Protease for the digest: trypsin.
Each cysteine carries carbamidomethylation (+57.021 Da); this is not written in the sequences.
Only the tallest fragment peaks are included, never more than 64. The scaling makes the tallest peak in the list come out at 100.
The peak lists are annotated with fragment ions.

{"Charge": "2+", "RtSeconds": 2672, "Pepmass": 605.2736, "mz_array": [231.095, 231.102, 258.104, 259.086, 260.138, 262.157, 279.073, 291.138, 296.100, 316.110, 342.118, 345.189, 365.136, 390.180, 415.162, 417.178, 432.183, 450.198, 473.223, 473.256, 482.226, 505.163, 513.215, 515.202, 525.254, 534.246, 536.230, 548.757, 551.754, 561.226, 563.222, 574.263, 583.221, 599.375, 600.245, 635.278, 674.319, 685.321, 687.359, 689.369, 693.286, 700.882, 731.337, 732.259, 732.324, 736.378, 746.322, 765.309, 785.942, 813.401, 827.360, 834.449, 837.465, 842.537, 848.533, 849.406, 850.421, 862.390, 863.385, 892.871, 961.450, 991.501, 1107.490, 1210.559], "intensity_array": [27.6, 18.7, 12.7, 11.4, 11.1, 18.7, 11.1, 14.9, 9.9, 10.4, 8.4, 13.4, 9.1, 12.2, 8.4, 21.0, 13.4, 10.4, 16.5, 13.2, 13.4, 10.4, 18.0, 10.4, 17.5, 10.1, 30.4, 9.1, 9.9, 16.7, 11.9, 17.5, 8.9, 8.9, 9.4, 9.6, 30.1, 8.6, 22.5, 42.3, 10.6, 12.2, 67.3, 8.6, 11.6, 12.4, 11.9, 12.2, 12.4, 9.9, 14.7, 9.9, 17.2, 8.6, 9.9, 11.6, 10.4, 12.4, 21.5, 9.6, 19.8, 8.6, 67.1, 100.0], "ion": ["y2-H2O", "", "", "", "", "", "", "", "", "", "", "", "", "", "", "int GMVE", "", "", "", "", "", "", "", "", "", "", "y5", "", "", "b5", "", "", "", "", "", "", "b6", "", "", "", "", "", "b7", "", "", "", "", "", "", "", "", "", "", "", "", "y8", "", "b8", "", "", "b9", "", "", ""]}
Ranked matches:
  MTQEALGMVET | 99%
Formula: C49H84N12O19S2
Mass error: -7.5 ppm
Share of listed intensity explained: 22%
Bond coverage: 6 of 10
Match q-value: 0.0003
Specificity: one end was not made by the enzyme
Order taken from the database: M1-Q3, E4-A5, E10-T11